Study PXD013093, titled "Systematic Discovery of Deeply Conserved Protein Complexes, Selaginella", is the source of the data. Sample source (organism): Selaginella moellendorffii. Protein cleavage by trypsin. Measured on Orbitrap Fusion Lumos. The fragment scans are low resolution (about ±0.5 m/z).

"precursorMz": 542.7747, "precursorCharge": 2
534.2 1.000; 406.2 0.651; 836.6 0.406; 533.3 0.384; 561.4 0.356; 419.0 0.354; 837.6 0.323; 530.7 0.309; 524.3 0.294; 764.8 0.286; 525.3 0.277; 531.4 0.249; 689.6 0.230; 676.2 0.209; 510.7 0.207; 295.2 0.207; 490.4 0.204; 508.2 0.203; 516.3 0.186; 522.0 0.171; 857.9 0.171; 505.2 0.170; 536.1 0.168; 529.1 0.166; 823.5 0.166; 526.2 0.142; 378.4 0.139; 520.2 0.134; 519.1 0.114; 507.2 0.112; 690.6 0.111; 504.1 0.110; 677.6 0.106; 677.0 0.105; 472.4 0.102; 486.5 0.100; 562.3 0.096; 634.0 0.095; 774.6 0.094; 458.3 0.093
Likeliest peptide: FTFQAEVSR
How sure: 0.99
Modified residues: none | Calculated mass: 1083.5349 Da | Error: -0.1 ppm | Explained intensity: 40% | Bonds covered: 5 of 8 | Observed mass: 1083.535 Da
Fragment matches:
534.2	p-H2O++
836.6	y7+
561.4	y5+
419.0	y7++
524.3	b4+
689.6	y6+
490.4	y4+
823.5	b7+
378.4	b3-H2O+
507.2	b4-NH3+
690.6	y6+ iso1
472.4	y4-H2O+
562.3	y5+ iso1